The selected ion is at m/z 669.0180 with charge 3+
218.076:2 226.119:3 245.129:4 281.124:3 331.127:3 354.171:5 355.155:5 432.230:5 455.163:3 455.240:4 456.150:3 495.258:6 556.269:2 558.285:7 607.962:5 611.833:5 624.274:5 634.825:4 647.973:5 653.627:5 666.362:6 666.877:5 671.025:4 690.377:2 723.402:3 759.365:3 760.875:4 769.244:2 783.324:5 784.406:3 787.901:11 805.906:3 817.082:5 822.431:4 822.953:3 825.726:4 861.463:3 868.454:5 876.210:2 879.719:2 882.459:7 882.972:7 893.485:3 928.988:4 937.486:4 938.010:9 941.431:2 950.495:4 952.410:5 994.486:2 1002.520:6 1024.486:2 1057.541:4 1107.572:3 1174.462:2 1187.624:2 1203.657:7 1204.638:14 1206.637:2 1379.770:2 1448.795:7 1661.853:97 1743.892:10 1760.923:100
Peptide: MLVSENKPGVGGDLLYGQK (high)
PTMs: none
Error: -1.4 ppm
Explained intensity: 58%
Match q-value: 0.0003
Taxon: Mus musculus
Neutral mass: 2004.032 Da
Order not fixed by the main ion series: P8-V10, G12-L15, Y16-K19
What each peak is:
- 1760.92: y17
- 1661.85: y16
- 787.90: y15^2
- 1743.89: y17-NH3
- 1203.66: y12
- 666.36: y13^2
- 495.26: y4
- 928.99: y18-NH3^2
- 822.43: y16-H2O^2
- 245.13: b2
- 937.49: y18^2
- 950.50: y9
- 784.41: b7-H2O
- 723.40: y14^2
- 893.49: y8
- 331.13: internal SEN

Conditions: Species sampled: Mus musculus. Experimental condition: material: sperm from caudal epididymis; time: 8 weeks old; multiplexed genotypes: Tmem232 knockout and wild type. Digestion was done with trypsin. The instrument in this experiment was timsTOF Pro. Peaks come from MaxQuant's processed lists, in which most multiply charged fragments are given as 1+.